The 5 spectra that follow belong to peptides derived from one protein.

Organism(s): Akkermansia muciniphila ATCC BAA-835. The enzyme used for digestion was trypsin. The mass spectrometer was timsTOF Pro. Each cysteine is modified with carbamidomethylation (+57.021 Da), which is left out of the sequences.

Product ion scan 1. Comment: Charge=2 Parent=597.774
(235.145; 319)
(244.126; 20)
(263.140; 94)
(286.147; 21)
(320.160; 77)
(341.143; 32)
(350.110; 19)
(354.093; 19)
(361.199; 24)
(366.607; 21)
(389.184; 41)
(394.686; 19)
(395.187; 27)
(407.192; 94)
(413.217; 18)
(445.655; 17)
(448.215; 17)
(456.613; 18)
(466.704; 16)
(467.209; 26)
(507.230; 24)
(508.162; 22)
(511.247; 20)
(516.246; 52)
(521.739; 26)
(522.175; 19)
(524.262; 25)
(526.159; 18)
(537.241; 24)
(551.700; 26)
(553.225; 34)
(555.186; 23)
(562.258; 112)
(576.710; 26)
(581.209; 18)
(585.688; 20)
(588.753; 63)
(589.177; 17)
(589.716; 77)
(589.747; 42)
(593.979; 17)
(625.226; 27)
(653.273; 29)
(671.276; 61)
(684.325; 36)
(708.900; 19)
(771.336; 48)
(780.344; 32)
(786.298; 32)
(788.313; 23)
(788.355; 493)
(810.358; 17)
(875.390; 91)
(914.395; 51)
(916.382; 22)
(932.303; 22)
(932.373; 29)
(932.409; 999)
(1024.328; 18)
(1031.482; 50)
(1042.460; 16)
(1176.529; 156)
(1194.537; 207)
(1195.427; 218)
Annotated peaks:
448.215 y_3 +WDK
562.258 y_4 +N
788.355 y_6 +PE
394.686 y_6++
875.390 y_7 +S
932.409 y_8 +G
466.704 y_8++
1031.482 y_9 +V
516.246 y_9++
263.140 b_2 +YV
320.160 b_3 +G
407.192 b_4 +S
244.126 y_2-H2O
771.336 y_6-NH3
914.395 y_8-H2O
507.230 y_9-H2O++
389.184 b_4-H2O
916.382 b_8-NH3
235.145 a_2
1194.537 parent
341.143 internal-PEN
Proposed sequence: YVGSPENWDK, 0.99

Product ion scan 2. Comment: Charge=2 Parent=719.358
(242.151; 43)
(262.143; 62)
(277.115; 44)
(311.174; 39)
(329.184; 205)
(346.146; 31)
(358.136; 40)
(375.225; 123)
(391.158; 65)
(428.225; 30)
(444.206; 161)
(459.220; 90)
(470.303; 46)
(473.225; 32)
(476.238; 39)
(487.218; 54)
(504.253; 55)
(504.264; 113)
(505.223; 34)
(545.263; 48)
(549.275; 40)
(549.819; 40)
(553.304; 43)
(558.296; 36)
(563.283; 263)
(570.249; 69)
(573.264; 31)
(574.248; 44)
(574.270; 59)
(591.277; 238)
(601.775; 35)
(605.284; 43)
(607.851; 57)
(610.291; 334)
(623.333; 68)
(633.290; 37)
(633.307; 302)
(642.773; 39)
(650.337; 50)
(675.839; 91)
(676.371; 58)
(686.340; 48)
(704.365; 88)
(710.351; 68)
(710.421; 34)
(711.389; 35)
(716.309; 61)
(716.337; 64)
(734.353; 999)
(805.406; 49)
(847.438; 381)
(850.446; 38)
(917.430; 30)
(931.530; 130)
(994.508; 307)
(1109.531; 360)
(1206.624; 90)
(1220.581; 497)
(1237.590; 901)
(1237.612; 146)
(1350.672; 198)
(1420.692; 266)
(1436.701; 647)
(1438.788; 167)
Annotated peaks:
262.143 y_2 +DK
375.225 y_3 +L
504.264 y_4 +E
633.307 y_5 +E
734.353 y_6 +T
847.438 y_7 +I
994.508 y_8 +F
1109.531 y_9 +D
1237.590 y_10 +Q
1350.672 y_11 +L
675.839 y_11++
329.184 b_3 +SLQ
444.206 b_4 +D
591.277 b_5 +F
704.365 b_6 +I
805.406 b_7 +T
716.337 y_6-H2O
610.291 y_10-H2O++
311.174 b_3-H2O
573.264 b_5-H2O
574.248 b_5-NH3
917.430 b_8-NH3
563.283 a_5
710.351 parent-H2O++
242.151 internal-LQ
391.158 internal-QDF
473.225 internal-ITEE
Proposed sequence: SLQDFITEELDK, 0.99

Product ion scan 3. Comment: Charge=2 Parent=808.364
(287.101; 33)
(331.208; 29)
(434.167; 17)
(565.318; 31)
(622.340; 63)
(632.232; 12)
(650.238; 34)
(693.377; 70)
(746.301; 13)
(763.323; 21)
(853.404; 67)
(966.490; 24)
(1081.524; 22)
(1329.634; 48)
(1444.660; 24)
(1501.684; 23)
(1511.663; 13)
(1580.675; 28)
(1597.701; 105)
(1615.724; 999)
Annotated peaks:
331.208 y_3 +VGR
565.318 y_5 +PH
622.340 y_6 +G
693.377 y_7 +A
853.404 y_8 +C
966.490 y_9 +L
1081.524 y_10 +D
1329.634 y_12 +FT
1444.660 y_13 +D
1501.684 y_14 +G
287.101 b_3 +NGD
434.167 b_4 +F
650.238 b_6 +TD
763.323 b_7 +L
632.232 b_6-H2O
746.301 b_7-NH3
1615.724 parent
Proposed sequence: NGDFTDLCAGPHVGR, 0.99

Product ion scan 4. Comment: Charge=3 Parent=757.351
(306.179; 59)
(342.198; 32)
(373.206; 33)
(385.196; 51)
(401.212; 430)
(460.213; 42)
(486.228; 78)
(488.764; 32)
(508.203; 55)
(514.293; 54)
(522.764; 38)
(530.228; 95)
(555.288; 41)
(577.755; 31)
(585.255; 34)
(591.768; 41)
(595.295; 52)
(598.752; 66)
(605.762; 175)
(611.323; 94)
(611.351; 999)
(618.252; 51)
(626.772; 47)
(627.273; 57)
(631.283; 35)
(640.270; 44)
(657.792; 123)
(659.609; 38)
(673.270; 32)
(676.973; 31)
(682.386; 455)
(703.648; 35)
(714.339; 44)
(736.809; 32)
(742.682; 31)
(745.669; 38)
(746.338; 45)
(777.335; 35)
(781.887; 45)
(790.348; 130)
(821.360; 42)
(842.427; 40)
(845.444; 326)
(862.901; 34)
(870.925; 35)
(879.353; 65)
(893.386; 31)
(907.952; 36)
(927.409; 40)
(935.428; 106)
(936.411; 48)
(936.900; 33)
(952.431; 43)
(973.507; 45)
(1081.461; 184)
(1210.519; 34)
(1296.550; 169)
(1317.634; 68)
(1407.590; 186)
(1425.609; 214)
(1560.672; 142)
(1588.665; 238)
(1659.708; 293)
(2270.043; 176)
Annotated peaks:
401.212 y_3 +PER
514.293 y_4 +I
611.351 y_5 +P
306.179 y_5++
682.386 y_6 +A
845.444 y_7 +Y
973.507 y_8 +Q
595.295 y_10++ +ES
1317.634 y_11 +Q
870.925 y_14++ +PYY
530.228 b_5
790.348 b_7 +PY
1081.461 b_9 +YQ
1210.519 b_10 +E
605.762 b_10++
1425.609 b_12 +SQ
1588.665 b_13 +Y
1659.708 b_14 +A
935.428 b_16++ +PI
640.270 b_11-H2O++
1407.590 b_12-H2O
821.360 b_14-H2O++
1560.672 a_13
2270.043 parent
508.203 internal-YQES
Proposed sequence: TSGHFPYYQESQYAPIPER, 0.99

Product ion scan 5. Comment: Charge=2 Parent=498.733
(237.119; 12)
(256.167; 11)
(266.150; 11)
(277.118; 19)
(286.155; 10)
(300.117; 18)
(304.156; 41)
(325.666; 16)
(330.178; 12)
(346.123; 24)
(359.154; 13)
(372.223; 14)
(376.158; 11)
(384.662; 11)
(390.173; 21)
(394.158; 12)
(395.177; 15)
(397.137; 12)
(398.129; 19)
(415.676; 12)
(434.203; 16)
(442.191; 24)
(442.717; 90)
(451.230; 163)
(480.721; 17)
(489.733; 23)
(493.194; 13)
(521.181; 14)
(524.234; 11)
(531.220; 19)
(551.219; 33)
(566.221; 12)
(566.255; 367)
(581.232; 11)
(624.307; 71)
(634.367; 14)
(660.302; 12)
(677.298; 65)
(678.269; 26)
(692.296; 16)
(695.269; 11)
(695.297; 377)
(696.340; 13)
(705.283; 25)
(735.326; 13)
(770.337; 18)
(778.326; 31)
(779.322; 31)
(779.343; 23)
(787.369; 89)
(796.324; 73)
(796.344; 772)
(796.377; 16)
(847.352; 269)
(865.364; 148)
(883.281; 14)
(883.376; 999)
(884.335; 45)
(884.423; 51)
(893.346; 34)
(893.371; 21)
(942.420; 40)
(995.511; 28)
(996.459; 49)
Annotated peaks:
451.230 y_3 +FER
566.255 y_4 +D
695.297 y_5 +E
796.344 y_6 +T
883.376 y_7 +S
442.191 y_7++
434.203 y_3-NH3
678.269 y_5-NH3
778.326 y_6-H2O
779.322 y_6-NH3
865.364 y_7-H2O
489.733 parent-H2O++
996.459 parent
277.118 internal-FE
346.123 internal-TED
493.194 internal-TEDF
Proposed sequence: ISTEDFER, 0.99

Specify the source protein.
Threonine--tRNA ligase (thrS, B2UMJ4).

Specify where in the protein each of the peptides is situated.
ISTEDFER (63-70), NGDFTDLCAGPHVGR (135-149), SLQDFITEELDK (237-248), TSGHFPYYQESQYAPIPER (267-285), YVGSPENWDK (416-425).

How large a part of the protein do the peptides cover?
In residues: 64 of 630, or 10%.